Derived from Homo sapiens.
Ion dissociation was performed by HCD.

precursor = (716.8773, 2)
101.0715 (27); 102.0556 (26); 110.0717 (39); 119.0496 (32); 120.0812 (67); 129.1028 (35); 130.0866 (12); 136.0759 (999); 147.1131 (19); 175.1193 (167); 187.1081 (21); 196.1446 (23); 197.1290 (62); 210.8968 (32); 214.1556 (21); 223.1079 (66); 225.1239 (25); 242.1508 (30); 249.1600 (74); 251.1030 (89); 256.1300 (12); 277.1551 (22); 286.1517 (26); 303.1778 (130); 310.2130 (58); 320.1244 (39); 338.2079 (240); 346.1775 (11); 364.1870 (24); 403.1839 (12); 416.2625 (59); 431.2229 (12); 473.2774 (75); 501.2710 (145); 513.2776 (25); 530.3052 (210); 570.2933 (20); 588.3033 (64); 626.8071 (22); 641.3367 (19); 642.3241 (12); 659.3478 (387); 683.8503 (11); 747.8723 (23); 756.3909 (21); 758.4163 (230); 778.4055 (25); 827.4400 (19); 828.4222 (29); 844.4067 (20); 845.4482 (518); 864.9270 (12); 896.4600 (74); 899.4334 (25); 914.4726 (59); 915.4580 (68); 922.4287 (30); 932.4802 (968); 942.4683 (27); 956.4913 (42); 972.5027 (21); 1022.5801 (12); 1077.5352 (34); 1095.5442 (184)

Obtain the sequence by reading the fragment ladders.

A precursor at m/z 716.8773 with charge 2+ means a neutral mass of 1431.740 Da.

y series, C-terminal end first, starting from the mass of water plus a proton (19.018):
y1 175.1193: +156.1015 = R
y2 303.1778: +128.0585 = Q
y3 416.2625: +113.0847 = L/I
y4 530.3052: +114.0427 = N
y5 659.3478: +129.0426 = E
y6 758.4163: +99.0685 = V
y7 845.4482: +87.0319 = S
y8 932.4802: +87.0320 = S
y9 1095.5442: +163.0640 = Y
MH+ minus the last y ion: 337.20 = unidentified residues

The b ladder begins at 1.007 (a proton) and is read from the N-terminus:
b(n) 225.1239: +224.1166 = unidentified residues
b(n) 338.2079: +113.0840 = L/I
b(n) 501.2710: +163.0631 = Y
b(n) 588.3033: +87.0323 = S

Result: [gap 224.1166]LYSSVENLQR, incomplete where a mass is shown. L stands for leucine or isoleucine, which have the same mass.

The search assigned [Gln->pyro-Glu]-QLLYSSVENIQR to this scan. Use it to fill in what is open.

The gap of 224.1166 is [Gln->pyro-Glu]-QL, calculated 224.116.
The peptide's calculated mass is 1431.736 Da.

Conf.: 99%
Peak assignments: immonium Q (101.0715), immonium E (102.0556), immonium Y (136.0759), y_1 (175.1193), int SV (187.1081), a_2 (197.1290), int IQ-CO (214.1556), int YS-CO (223.1079), b_2 (225.1239), int IQ (242.1508), int LY-CO (249.1600), int YS (251.1030), int LY (277.1551), y_2-NH3 (286.1517), y_2 (303.1778), a_3 (310.2130), b_3 (338.2079), int LYS-H2O (346.1775), int LYS (364.1870), int SSVE (403.1839), y_3 (416.2625), a_4 (473.2774), b_4 (501.2710), y_4-NH3 (513.2776), y_4 (530.3052), b_5-H2O (570.2933), b_5 (588.3033), y_5-H2O (641.3367), y_5-NH3 (642.3241), y_5 (659.3478), b_7-H2O (756.3909), y_6 (758.4163), y_7-H2O (827.4400), y_7-NH3 (828.4222), y_7 (845.4482), y_8-H2O (914.4726), y_8-NH3 (915.4580), y_8 (932.4802), y_9-H2O (1077.5352), y_9 (1095.5442)